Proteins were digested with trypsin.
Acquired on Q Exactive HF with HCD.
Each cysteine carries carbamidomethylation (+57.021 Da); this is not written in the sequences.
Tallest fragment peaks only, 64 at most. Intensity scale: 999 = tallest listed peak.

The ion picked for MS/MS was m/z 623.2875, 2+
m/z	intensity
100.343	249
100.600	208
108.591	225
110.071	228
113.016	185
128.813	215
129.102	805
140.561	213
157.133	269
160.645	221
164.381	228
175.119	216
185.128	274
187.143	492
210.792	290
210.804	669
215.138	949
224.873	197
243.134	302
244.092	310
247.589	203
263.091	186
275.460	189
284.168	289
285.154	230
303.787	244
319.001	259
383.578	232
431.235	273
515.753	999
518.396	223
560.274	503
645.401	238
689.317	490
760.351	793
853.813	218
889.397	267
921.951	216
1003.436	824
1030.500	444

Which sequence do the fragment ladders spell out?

Precursor at m/z 623.2875 and 2+, hence neutral mass 1244.560 Da.

Stepping through the y ions from the C-terminus, beginning from water plus a proton (19.018):
y1 175.119: +156.101 = R
y3 431.235: +256.116 = a mass that would fit Q + Q
y4 560.274: +129.039 = E
y5 689.317: +129.043 = E
y6 760.351: +71.034 = A
y7 889.397: +129.046 = E
y8 1003.436: +114.039 = N
Intact peptide (MH+) less the final y ion: 242.13 = possibly E + L/I, or K + N (order not shown)

Sequence with mass gaps: (242.13 Da)NEAEE(256.116 Da)R.

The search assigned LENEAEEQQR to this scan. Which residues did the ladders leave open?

LE accounts for the 242.13 gap (calc. 242.127).
QQ accounts for the 256.116 gap (calc. 256.117).
Whole peptide: calculated 1244.563 Da, measured 1244.560.

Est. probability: 99%
Fragment matches:
y1 175.119
y3 431.235
y4 560.274
y5 689.317
y6 760.351
y7 889.397
y8 1003.436
b2 243.134
a2 215.138